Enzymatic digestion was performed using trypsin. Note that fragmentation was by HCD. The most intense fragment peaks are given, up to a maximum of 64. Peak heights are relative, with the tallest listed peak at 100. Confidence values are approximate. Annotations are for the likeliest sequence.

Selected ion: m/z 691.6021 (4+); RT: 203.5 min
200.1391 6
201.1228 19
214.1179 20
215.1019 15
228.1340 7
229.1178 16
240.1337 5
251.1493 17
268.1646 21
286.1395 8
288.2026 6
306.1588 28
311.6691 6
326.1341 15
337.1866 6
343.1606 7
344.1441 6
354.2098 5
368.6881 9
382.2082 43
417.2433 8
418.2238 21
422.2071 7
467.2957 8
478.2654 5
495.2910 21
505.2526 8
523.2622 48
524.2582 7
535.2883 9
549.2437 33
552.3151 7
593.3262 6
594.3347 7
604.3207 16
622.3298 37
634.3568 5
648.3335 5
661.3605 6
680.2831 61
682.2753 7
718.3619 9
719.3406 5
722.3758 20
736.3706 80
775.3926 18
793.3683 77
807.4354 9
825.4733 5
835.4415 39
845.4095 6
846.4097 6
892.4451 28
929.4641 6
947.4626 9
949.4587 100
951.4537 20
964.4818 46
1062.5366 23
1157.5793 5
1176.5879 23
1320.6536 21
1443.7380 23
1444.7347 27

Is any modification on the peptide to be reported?
The answer is no.

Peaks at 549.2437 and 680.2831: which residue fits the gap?
Subtraction gives 131.0394, which matches the residue mass of methionine (M) (131.0405).

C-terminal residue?
R, arginine.

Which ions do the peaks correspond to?
949.4587  y(8)
736.3706  b(7)
793.3683  y(6)
680.2831  y(5)
523.2622  b(5)
964.4818  b(9)
382.2082  internal PGLN
835.4415  b(8)
622.3298  b(6)
549.2437  y(4)
892.4451  y(7)
306.1588  y(2)
1444.7347  y(13) M+1
1062.5366  y(9)
1443.7380  y(13)
1176.5879  y(10)
1320.6536  b(13)
495.2910  internal PGLNL
268.1646  internal PGL
418.2238  b(8) 2+
722.3758  y(13) 2+
214.1179  internal VN
201.1228  internal TV
251.1493  b(2)
604.3207  b(6)-H2O
229.1178  internal VE
326.1341  internal EVD-H2O
215.1019  internal VD
718.3619  b(7)-H2O
947.4626  b(9)-NH3
368.6881  b(7) 2+
286.1395  internal VDA
505.2526  b(5)-H2O
228.1340  internal LN
343.1606  internal NVE
594.3347  a(6)
552.3151  internal PGLNLG
311.6691  b(6) 2+
200.1391  internal LN-CO
344.1441  internal EVD
719.3406  b(7)-NH3
240.1337  internal AAP

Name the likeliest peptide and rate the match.
HLGNTVNVEVDAAPGLNLGVIMNEMR
Confidence: near certain, 99%

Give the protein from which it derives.
Keratin, type I cytoskeletal 20 (KRT20, P35900), residues 218 to 243.

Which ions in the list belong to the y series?
y2, y4, y5, y6, y7, y8, y9, y10 and y13.

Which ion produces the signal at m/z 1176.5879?
m/z 1176.5879, ion y(10), the last 10 residues (NLGVIMNEMR), charge 1+.

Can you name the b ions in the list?
b2, b5, b6, b7, b8, b9 and b13.